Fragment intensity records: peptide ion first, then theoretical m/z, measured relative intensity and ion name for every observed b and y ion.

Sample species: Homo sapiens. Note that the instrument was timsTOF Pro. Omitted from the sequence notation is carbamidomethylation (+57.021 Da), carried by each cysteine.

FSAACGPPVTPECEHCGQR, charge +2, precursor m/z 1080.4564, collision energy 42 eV
```text
  1503.624, 0.26 (b14)
  1273.505, 0.14 (y10)
  1172.457, 0.29 (y9)
  988.456, 0.21 (b10)
  887.408, 0.17 (b9)
  657.289, 0.66 (y5)
  594.234, 0.65 (b6)
  537.213, 1.00 (b5)
  520.230, 0.56 (y4)
  377.182, 0.84 (b4)
```

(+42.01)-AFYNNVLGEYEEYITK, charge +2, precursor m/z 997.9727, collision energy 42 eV
```text
  1571.759, 0.34 (y13)
  1343.673, 0.46 (y11)
  1244.604, 0.55 (y10)
  1131.521, 0.53 (y9)
  1074.499, 0.59 (y8)
  945.456, 0.60 (y7)
  921.446, 0.48 (b8)
  864.425, 0.99 (b7)
  782.393, 0.46 (y6)
  751.341, 0.76 (b6)
  653.350, 0.63 (y5)
  652.273, 0.66 (b5)
  538.230, 0.87 (b4)
  524.308, 0.85 (y4)
  424.187, 1.00 (b3)
  361.245, 0.66 (y3)
  261.123, 0.61 (b2)
  248.160, 1.00 (y2)
```

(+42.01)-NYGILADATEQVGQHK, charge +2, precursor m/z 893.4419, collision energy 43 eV
```text
  1466.760, 0.17 (y14)
  1317.632, 0.11 (b12)
  1296.654, 0.20 (y12)
  1183.570, 0.21 (y11)
  1112.533, 0.34 (y10)
  1090.505, 0.03 (b10)
  997.506, 0.15 (y9)
  961.463, 0.09 (b9)
  926.469, 0.17 (y8)
  860.415, 0.03 (b8)
  825.421, 0.06 (y7)
  789.378, 0.23 (b7)
  696.379, 0.08 (y6)
  674.351, 0.18 (b6)
  603.314, 0.24 (b5)
  568.320, 0.22 (y5)
  490.230, 0.58 (b4)
  469.252, 0.22 (y4)
  412.230, 0.08 (y3)
  377.146, 1.00 (b3)
  320.124, 0.62 (b2)
  284.172, 0.20 (y2)
```

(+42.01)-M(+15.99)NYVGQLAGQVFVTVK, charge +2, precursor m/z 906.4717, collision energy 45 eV
```text
  1622.890, 0.12 (y15)
  1345.784, 0.05 (y13)
  1246.715, 0.22 (y12)
  1219.578, 0.22 (b11)
  1189.694, 0.17 (y11)
  1061.635, 0.05 (y10)
  992.451, 0.06 (b9)
  948.551, 0.27 (y9)
  935.429, 0.14 (b8)
  877.514, 0.40 (y8)
  864.392, 0.19 (b7)
  820.493, 0.11 (y7)
  751.308, 0.12 (b6)
  692.434, 0.05 (y6)
  623.249, 0.11 (b5)
  593.366, 0.18 (y5)
  566.228, 0.63 (b4)
  467.159, 1.00 (b3)
  446.297, 0.30 (y4)
  347.229, 0.19 (y3)
  304.096, 0.45 (b2)
  190.053, 0.74 (b1)
```

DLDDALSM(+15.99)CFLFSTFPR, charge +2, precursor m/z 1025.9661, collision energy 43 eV
```text
  1521.723, 0.45 (y12)
  1408.639, 0.14 (y11)
  1321.607, 0.26 (y10)
  1184.460, 0.60 (b10)
  1174.571, 0.37 (y9)
  1014.541, 0.86 (y8)
  877.361, 0.14 (b8)
  867.472, 0.58 (y7)
  754.388, 0.62 (y6)
  730.325, 0.71 (b7)
  643.293, 0.33 (b6)
  607.320, 0.81 (y5)
  530.209, 0.55 (b5)
  520.288, 1.00 (y4)
  459.172, 0.62 (b4)
  419.240, 0.64 (y3)
  272.172, 0.67 (y2)
```

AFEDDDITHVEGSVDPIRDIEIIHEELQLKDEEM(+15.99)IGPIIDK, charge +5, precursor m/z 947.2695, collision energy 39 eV
```text
  1290.627, 0.32 (b23^2)
  1275.614, 0.27 (y11)
  1177.543, 0.42 (b21^2)
  1160.587, 0.08 (y10)
  1077.043, 0.20 (y18^2)
  1031.544, 0.29 (y9)
  1008.514, 0.43 (y17^2)
  943.993, 0.40 (y16^2)
  907.368, 0.10 (b8)
  902.502, 0.11 (y8)
  879.471, 0.76 (y15^2)
  822.929, 0.80 (y14^2)
  815.847, 0.27 (b15^2)
  806.320, 0.40 (b7)
  758.900, 0.78 (y13^2)
  758.334, 0.52 (b14^2)
  755.466, 0.18 (y7)
  693.236, 0.20 (b6)
  642.382, 1.00 (y6)
  585.361, 0.08 (y5)
  578.209, 0.34 (b5)
  522.717, 0.90 (b9^2)
  463.182, 0.41 (b4)
  375.224, 0.92 (y3)
  348.155, 0.22 (b3)
  262.140, 0.51 (y2)
```